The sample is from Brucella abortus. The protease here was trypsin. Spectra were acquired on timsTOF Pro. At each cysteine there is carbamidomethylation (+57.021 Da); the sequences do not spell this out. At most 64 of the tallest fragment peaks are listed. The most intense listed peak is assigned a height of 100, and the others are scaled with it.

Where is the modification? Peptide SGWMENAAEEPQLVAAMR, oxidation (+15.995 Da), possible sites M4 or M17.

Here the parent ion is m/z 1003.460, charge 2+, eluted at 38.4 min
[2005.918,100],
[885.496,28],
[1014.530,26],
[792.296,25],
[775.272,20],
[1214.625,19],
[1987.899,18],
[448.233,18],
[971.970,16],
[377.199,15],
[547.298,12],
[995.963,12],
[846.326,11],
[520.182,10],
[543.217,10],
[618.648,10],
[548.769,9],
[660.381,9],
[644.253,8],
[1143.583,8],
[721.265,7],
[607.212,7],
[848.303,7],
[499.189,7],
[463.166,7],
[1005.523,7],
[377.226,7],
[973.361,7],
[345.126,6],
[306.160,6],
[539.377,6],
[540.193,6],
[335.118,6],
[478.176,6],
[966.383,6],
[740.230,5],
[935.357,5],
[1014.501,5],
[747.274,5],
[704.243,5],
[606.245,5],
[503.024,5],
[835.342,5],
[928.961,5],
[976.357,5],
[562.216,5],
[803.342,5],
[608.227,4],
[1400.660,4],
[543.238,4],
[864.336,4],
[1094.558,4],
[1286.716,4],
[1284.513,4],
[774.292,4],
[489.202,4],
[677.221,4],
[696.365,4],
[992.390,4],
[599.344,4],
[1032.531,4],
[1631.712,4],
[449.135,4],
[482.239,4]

The site that agrees with b7 at 792.296, y8 at 885.496 and y9 at 1014.530 is M4 and not M17. Site = M4; peptide = SGWM[Oxidation]ENAAEEPQLVAAMR.

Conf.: almost certain
Matched peaks: 306.160 y2; 377.199 y3; 448.233 y4; 547.298 y5; 660.381 y6; 885.496 y8; 1014.530 y9; 1143.583 y10; 1214.625 y11; 478.176 b4; 607.212 b5; 721.265 b6; 792.296 b7; 992.390 b9; 543.217 b5-64; 704.243 b6-17; 774.292 b7-18; 775.272 b7-17; 2005.918 p; 463.166 int. WM[Oxidation]E; 520.182 int. GWM[Oxidation]E